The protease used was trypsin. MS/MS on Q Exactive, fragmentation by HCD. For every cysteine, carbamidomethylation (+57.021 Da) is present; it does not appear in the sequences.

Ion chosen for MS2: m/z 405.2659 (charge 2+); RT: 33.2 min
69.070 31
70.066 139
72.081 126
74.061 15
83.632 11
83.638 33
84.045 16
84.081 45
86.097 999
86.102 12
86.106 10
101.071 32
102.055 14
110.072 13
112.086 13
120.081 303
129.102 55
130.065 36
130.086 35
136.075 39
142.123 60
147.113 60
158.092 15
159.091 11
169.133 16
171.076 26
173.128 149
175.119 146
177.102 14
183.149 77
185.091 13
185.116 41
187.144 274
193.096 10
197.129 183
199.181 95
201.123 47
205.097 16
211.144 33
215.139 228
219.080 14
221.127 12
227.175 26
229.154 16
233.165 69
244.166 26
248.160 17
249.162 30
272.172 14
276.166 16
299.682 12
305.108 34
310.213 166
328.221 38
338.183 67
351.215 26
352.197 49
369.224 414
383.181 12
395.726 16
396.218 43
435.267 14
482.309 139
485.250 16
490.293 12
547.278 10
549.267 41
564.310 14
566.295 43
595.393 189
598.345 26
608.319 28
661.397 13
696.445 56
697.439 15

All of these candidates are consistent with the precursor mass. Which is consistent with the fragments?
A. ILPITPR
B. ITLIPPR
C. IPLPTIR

B - ITLIPPR. Matched b and y ions stand at 4 for A, 8 for B and 3 for C.

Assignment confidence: 99%
Fragment ions: y1 175.119; y2 272.172; y3 369.224; y4 482.309; y5 595.393; y6 696.445; b2 215.139; b3 328.221; y1-NH3 158.092; y3-H2O 351.215; y3-NH3 352.197; b2-H2O 197.129; b3-H2O 310.213; a2 187.144; int IP-CO 183.149; int LI-CO 199.181; int IP 211.144; int LI 227.175; imm. P 70.066; imm. T 74.061; imm. L/I 86.097; imm. R-NH3 112.086